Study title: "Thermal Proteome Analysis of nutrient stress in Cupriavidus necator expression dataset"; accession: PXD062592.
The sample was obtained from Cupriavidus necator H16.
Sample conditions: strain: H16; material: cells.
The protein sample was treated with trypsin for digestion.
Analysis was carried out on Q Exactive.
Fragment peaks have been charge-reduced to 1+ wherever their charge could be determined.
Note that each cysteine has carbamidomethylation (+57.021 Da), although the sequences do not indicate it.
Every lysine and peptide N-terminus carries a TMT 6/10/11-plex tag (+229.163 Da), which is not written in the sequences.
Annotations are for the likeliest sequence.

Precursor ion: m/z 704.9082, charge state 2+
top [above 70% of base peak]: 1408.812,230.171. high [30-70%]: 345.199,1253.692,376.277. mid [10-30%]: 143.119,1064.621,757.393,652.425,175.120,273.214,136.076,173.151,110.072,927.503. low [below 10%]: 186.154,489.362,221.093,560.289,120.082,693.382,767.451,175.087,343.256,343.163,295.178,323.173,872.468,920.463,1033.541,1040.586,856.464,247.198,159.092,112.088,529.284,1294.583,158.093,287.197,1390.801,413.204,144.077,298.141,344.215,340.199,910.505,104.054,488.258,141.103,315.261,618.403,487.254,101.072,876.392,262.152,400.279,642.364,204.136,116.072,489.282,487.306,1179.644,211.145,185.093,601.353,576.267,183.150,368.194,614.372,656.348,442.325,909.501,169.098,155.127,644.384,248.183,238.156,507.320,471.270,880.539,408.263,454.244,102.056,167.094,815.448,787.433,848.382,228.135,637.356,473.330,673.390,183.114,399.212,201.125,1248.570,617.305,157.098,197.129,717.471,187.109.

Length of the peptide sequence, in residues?
8 residues in total.

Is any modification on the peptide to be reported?
None.

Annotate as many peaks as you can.
ion	m/z
immonium Y	136.076
whole tag	230.171
b1	345.199
y1	376.277
internal PSLD	413.204
y2	489.362
b3	529.284
internal PSLDY	576.267
a4	614.372
b4	642.364
y3	652.425
b5	757.393
y4	767.451
y5	880.539
b6	920.463
b7	1033.541
y7	1064.621
precursor	1408.812

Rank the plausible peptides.
DPSLDYIK [99%]

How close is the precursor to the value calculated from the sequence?
Referenced to the computed m/z of 704.9080, the error is +0.2 ppm.

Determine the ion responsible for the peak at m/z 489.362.
The signal at m/z 489.362 corresponds to y2, namely the last 2 residues (IK), charge 1+.